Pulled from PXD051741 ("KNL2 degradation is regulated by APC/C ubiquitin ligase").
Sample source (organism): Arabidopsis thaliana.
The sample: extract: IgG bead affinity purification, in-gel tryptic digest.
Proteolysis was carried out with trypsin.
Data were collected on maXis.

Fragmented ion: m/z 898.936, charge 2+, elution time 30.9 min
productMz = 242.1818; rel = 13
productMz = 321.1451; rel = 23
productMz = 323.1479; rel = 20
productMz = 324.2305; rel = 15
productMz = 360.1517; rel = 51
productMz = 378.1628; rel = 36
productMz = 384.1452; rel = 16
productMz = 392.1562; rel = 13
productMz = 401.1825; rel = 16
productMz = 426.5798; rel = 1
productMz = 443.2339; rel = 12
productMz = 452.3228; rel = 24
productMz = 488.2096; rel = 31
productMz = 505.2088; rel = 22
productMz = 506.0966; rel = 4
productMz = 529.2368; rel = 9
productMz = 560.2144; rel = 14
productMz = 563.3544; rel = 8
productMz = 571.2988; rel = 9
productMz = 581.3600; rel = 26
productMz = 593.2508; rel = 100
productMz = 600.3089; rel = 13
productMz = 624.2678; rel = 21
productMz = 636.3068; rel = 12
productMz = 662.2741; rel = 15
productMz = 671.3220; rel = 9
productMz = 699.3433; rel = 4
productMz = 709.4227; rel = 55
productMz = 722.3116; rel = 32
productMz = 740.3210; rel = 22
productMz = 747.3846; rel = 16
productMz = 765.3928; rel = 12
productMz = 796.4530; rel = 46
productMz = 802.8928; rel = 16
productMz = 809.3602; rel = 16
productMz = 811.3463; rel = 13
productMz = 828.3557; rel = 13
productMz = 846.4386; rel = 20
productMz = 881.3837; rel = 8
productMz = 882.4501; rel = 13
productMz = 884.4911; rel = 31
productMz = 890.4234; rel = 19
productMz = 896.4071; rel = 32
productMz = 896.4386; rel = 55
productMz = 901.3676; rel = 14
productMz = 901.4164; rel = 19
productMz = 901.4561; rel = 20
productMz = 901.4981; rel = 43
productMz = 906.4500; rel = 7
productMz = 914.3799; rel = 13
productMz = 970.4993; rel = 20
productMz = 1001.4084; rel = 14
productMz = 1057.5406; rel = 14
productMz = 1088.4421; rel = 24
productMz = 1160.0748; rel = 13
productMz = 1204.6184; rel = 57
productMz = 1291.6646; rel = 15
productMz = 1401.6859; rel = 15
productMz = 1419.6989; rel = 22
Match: PILKEQSSSSFSQGQSS
How sure: confident
Chemical formula: C75H121N21O30
Monoisotopic mass: 1795.8588 Da
Intensity explained: 54%
Bond coverage: 12 of 16
Protein: Keratin, type I cytoskeletal 16 (KRT16, P08779)
Location: 457-473
Organism: Homo sapiens
Precursor neutral mass: 1795.857 Da
Residues whose order the peaks leave open: P1-L3
Labelled peaks: 321.1451 is y3; 378.1628 is y4; 593.2508 is y6; 740.3210 is y7; 914.3799 is y9; 1001.4084 is y10; 1088.4421 is y11; 324.2305 is b3; 452.3228 is b4; 581.3600 is b5; 709.4227 is b6; 796.4530 is b7; 1057.5406 is b10; 1204.6184 is b11; 1291.6646 is b12; 1419.6989 is b13; 802.8928 is b15^2+; 360.1517 is y4-18; 488.2096 is y5-18; 722.3116 is y7-18; 563.3544 is b5-18; 1401.6859 is b13-18; 890.4234 is prec-17^2+